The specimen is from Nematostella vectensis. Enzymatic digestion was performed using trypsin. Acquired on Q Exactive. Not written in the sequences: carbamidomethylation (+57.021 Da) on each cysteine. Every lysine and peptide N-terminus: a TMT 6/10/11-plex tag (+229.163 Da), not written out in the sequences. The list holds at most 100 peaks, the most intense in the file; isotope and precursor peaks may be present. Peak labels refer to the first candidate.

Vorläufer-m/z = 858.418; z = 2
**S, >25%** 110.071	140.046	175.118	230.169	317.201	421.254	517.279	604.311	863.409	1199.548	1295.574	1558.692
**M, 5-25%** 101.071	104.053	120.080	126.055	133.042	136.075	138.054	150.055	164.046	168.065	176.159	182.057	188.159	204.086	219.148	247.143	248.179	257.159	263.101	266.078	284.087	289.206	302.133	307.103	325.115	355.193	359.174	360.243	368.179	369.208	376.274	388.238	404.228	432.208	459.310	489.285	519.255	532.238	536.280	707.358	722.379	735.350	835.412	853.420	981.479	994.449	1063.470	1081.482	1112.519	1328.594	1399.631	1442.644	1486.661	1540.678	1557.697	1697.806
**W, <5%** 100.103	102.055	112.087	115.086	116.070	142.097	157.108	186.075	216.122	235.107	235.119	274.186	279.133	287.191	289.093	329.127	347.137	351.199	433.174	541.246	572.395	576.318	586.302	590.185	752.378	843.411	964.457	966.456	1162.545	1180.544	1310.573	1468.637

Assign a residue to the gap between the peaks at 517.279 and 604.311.
For a gap of 87.032, the match is serine (S), with residue mass 87.032.

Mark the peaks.
y1 +R = 175.118; y2 +V = 274.186; y3 +F = 421.254; y4 +D = 536.280; y6 +SV = 722.379; y7 +M = 853.420; y8 +Q = 981.479; y9 +M = 1112.519; y10 +S = 1199.548; y11 +E = 1328.594; y12 +A = 1399.631; b1 +S = 317.201; b2 +A = 388.238; b3 +E = 517.279; b4 +S = 604.311; b5 +M = 735.350; b6 +Q = 863.409; b7 +M = 994.449; b8 +S = 1081.482; b9 +V = 1180.544; b10 +D = 1295.574; b11 +F = 1442.644; y1-H2O = 157.108; y2-NH3 = 257.159; y3-NH3 = 404.228; y4-NH3 = 519.255; y7-H2O = 835.412; y8-NH3 = 964.457; y11-H2O = 1310.573; b4-H2O = 586.302; b8-H2O = 1063.470; b9-H2O = 1162.545; a1 = 289.206; a2 = 360.243; a3 = 489.285; a4 = 576.318; a5 = 707.358; a7 = 966.456; internal-FV-CO = 219.148; internal-DF-CO = 235.107; internal-FV = 247.143; internal-DF = 263.101; internal-SVD = 302.133; internal-SMQ-H2O = 329.127; internal-SMQ = 347.137; internal-MSVD = 433.174; immonium Q = 101.071; immonium E = 102.055; immonium M = 104.053; immonium R-NH3 = 112.087; immonium F = 120.080; cleaved tag = 230.169

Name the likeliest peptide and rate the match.
SAESMQMSVDFVR (99%)

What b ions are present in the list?
b1, b2, b3, b4, b5, b6, b7, b8, b9, b10 and b11.

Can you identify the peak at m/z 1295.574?
The identity of the m/z 1295.574 peak is b10: the first 10 residues (SAESMQMSVD), charge 1+.

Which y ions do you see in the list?
y1, y2, y3, y4, y6, y7, y8, y9, y10, y11 and y12.

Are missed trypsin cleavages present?
The peptide contains none.